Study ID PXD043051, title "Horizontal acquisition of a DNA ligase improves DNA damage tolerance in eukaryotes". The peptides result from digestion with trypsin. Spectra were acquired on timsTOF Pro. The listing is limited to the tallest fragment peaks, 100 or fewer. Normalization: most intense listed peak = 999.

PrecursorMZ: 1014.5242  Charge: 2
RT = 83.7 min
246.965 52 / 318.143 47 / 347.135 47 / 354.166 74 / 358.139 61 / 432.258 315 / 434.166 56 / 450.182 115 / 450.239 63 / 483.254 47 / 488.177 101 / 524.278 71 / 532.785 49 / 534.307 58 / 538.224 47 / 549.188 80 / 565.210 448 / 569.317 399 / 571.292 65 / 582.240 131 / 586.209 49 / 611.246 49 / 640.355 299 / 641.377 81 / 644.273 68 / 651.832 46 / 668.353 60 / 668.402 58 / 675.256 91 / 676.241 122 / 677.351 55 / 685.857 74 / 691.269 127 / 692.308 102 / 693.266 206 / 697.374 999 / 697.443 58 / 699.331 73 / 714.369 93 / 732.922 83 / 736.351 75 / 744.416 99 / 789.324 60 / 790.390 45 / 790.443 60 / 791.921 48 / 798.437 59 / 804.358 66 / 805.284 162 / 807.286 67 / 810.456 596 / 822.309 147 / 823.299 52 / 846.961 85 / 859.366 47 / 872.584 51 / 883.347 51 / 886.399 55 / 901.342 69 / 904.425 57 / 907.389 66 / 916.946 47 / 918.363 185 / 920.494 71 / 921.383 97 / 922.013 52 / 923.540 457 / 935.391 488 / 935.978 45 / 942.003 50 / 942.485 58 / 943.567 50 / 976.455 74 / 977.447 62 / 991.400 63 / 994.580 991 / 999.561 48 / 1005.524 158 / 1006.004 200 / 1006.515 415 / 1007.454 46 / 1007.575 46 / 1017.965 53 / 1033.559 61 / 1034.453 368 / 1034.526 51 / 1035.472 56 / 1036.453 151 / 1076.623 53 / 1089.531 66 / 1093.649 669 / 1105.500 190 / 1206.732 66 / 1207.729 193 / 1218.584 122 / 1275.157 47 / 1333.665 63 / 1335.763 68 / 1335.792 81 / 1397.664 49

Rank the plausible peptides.
1. MGFNDQEIVALIGAHSLGR	firm, 99%

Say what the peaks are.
{"y7": 697.374, "y10": 994.580, "y11": 1093.649, "y8": 810.456, "b8": 935.391, "y9": 923.540, "b5": 565.210, "y5": 569.317, "b9": 1034.453, "y4": 432.258, "y6": 640.355, "b6": 693.266, "precursor-NH3++": 1006.004, "b10": 1105.500, "b8-NH3": 918.363, "b7-NH3": 805.284, "precursor-H2O++": 1005.524, "b7": 822.309, "b11": 1218.584, "b6-NH3": 676.241, "b4": 450.182, "b6-H2O": 675.256, "y16++": 846.961, "y17++": 920.494, "y13": 1335.763, "y12": 1206.732, "int NDQ": 358.139, "y13++": 668.402, "int GFND": 434.166, "y11-NH3": 1076.623, "b15-NH3++": 790.390}

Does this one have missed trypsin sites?
No, none.

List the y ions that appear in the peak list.
y4, y5, y6, y7, y8, y9, y10, y11, y12, y13, y16 and y17.

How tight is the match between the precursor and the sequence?
The deviation from the calculated m/z of 1014.5202 is +3.9 ppm.